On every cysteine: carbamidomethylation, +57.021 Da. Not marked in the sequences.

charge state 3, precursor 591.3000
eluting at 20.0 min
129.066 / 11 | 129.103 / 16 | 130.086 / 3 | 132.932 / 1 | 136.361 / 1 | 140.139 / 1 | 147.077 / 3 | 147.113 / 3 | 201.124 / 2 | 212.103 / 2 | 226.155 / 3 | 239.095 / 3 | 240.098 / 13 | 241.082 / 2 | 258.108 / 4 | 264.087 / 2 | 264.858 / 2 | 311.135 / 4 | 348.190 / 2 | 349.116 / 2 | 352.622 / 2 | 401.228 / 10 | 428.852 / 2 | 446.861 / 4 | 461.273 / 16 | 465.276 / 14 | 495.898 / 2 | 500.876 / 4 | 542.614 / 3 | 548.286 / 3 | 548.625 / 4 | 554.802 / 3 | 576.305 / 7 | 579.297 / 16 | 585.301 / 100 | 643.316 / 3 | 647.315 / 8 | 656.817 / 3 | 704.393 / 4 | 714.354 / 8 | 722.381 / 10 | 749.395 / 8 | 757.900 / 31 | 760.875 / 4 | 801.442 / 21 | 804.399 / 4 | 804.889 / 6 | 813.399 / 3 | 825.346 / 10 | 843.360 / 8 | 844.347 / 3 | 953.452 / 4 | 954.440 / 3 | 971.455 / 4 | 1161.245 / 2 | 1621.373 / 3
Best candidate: EQAGERGDKPKDIGGSK [90%]
PTMs: none
Formula: C72H122N24O28
Monoisotopic mass: 1770.8860 Da
Intensity explained: 81%
Taxon: Homo sapiens
Peak identities: int. AG (129.066), y1-H2O (129.103), y1-NH3 (130.086), y1 (147.113), int. KP (226.155), b2-H2O (240.098), b2-NH3 (241.082), b2 (258.108), b3-H2O (311.135), y4 (348.190), y8++ (401.228), y5 (461.273), y9++ (465.276), y16+++ (548.286), y16+++ iso1 (548.625), y6 (576.305), parent-H2O+++ (585.301), b12-H2O++ (647.315), y7 (704.393), y14++ (722.381), y15-NH3++ (749.395), y15++ (757.900), b15-H2O++ (760.875), y8 (801.442), b16-H2O++ (804.399), b16-NH3++ (804.889), b16++ (813.399), b8-H2O (825.346), b8 (843.360), b9-H2O (953.452), b9 (971.455)

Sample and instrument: The sample under study is from Homo sapiens. The proteins were cleaved with trypsin. Dissociation method: HCD.